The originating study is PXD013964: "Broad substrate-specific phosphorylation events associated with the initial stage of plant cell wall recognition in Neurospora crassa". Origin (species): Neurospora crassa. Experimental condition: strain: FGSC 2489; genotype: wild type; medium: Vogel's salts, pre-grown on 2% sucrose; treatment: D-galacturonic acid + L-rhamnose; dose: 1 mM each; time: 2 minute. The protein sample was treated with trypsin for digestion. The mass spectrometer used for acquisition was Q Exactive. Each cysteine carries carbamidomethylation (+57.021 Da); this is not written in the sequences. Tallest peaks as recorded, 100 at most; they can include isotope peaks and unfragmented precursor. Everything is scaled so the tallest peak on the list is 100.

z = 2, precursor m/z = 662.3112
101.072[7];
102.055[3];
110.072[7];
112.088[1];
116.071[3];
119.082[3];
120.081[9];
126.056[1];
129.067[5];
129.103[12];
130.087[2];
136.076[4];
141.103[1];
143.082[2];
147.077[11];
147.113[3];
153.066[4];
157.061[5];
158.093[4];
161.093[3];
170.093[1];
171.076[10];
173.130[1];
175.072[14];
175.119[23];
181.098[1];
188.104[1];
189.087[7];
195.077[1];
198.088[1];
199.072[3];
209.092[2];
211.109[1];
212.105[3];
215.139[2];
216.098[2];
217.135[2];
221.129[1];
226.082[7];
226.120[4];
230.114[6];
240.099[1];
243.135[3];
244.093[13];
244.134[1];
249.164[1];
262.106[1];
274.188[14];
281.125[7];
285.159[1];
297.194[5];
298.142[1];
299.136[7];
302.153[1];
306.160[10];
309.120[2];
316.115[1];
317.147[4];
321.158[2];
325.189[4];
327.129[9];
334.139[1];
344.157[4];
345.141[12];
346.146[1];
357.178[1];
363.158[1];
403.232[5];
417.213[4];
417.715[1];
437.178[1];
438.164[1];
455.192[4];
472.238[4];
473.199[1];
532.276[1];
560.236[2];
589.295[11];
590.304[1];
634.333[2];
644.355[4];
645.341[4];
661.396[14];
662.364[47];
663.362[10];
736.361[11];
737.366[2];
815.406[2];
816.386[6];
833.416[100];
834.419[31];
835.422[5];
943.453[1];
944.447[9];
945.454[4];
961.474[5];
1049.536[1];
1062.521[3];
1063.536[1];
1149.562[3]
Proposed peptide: SSSTQPFGEEVR
Confidence in the match: secure, 99%
Modified residues: none | Molecular formula: C55H86N16O22 | Calculated monoisotopic mass: 1322.6103 Da | Mass error: -1.8 ppm | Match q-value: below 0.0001 | Protein: nitric oxide dioxygenase (NCU10051, Q7S074) | Residues whose order the peaks leave open: none
Assignments: y1 +R at 175.119, y2 +V at 274.188, y3 +E at 403.232, y4 +E at 532.276, y5 +G at 589.295, y6 +F at 736.361, y7 +P at 833.416, y7^2+ at 417.213, y8 +Q at 961.474, y9 +T at 1062.521, y10 +S at 1149.562, b2 +SS at 175.072, b3 +S at 262.106, y1-NH3 at 158.093, y7-H2O at 815.406, y7-NH3 at 816.386, y8-H2O at 943.453, y8-NH3 at 944.447, y8-H2O^2+ at 472.238, b2-H2O at 157.061, b3-H2O at 244.093, b4-H2O at 345.141, b5-H2O at 473.199, a2 at 147.077, int(ST-CO) at 161.093, int(ST-H2O) at 171.076, int(ST) at 189.087, int(TQ-H2O) at 212.105, int(QP) at 226.120, int(TQ) at 230.114, int(STQ-H2O) at 299.136, int(PFG) at 302.153, int(GEE) at 316.115, int(STQ) at 317.147, int(FGE) at 334.139, int(PFGEE) at 560.236, Q immonium at 101.072, E immonium at 102.055, R-NH3 immonium at 112.088, F immonium at 120.081, b4-H2O 13C at 346.146, y7^2+ 13C at 417.715, y5 13C at 590.304, y6 13C at 737.366, y7 13C at 834.419, y7 13C2 at 835.422, y8-NH3 13C at 945.454